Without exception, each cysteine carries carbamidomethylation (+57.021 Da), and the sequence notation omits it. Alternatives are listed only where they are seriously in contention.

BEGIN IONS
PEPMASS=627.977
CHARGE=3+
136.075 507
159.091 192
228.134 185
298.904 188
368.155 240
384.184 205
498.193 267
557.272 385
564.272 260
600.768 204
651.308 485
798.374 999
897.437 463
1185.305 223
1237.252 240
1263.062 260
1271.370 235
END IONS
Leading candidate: NLM[Oxidation]PANSAAVVFSYPER
Estimated probability: 90%
Elemental formula: C83H128N22O26S | Explained intensity: 56% | Cleavages seen: 5 of 16 | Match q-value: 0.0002 | Protein: Xaa-Pro aminopeptidase (SAMN05444388_103261, A0A1M5KY96) | Location: 42-58 | Taxon: Flavobacterium johnsoniae | Residues whose order the peaks leave open: N1-L2, M3-V10, Y14-R17
Peaks accounted for:
136.075 Y immonium
228.134 b2
384.184 y3-NH3
564.272 y4
651.308 y5
798.374 y6
897.437 y7

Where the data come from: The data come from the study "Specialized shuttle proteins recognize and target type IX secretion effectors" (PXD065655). Organism of origin: Flavobacterium johnsoniae. enzyme=trypsin. Instrument of acquisition: Q Exactive Plus. Multiply charged fragments may be listed at their singly charged m/z, since the data were charge-deconvoluted.